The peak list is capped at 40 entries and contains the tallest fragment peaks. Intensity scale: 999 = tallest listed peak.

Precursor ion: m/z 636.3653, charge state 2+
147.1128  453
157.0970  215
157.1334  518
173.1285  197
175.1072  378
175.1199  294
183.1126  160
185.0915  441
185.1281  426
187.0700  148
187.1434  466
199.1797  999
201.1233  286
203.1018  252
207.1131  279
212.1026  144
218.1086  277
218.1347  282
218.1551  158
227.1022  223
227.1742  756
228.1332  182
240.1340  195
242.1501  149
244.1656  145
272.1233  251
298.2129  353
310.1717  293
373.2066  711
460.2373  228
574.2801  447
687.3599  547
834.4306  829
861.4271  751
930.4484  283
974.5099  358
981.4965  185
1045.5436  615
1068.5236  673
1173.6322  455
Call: LIALGEENATLK (probable)
Modifications: none; Chemical formula: C56H98N14O19; Precursor mass error: +2.2 ppm; Cleavages seen: 4 of 11; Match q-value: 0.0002; Protein match: Nuclear factor interleukin-3-regulated protein (NFIL3, Q16649); Position in protein: 105-116; Organism: Homo sapiens; Residues whose order the peaks leave open: G5-L11
Annotated peaks:
  147.1128 y1
  199.1797 a2
  227.1742 b2
  242.1501 internal ALG
  298.2129 b3
  861.4271 y8
  974.5099 y9
  1045.5436 y10

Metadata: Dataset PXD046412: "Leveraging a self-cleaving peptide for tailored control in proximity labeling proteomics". Origin (species): Homo sapiens. Sample details: material: cells; extract: streptavidin pull-down of biotinylated proteins. enzyme=trypsin. What were the spectra measured on? Q Exactive HF. These are deconvoluted peaks, so an ion of higher charge, the precursor included, can appear at its 1+ m/z.